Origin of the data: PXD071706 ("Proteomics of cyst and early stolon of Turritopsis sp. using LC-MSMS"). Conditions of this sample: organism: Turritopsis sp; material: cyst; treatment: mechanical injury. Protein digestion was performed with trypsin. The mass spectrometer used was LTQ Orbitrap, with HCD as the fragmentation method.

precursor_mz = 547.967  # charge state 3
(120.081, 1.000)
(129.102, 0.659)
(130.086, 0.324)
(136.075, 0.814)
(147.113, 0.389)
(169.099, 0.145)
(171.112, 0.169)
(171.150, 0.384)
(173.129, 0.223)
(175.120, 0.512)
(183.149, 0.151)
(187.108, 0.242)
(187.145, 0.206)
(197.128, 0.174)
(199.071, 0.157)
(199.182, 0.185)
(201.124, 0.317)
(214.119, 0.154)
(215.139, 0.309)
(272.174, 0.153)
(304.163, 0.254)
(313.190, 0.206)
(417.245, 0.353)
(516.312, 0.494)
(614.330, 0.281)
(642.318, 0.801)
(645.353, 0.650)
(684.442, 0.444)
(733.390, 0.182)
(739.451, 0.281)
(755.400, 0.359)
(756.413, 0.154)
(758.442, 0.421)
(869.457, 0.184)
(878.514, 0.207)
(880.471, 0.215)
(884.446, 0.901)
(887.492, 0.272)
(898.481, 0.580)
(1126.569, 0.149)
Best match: IRNEEIQ[Deamidated]IEVIER - 0.99
Modified residues: deamidation on Q7 | Chemical formula: C70H120N20O25 | Calculated mass: 1640.8733 Da | Intensity explained: 38% | Residues whose order the peaks leave open: I1-E5
Assignments:
m/z 175.120: y1
m/z 304.163: y2
m/z 417.245: y3
m/z 516.312: y4
m/z 642.318: b5
m/z 645.353: y5
m/z 755.400: b6
m/z 758.442: y6
m/z 869.457: y7-H2O
m/z 884.446: b7
m/z 887.492: y7
m/z 1126.569: b9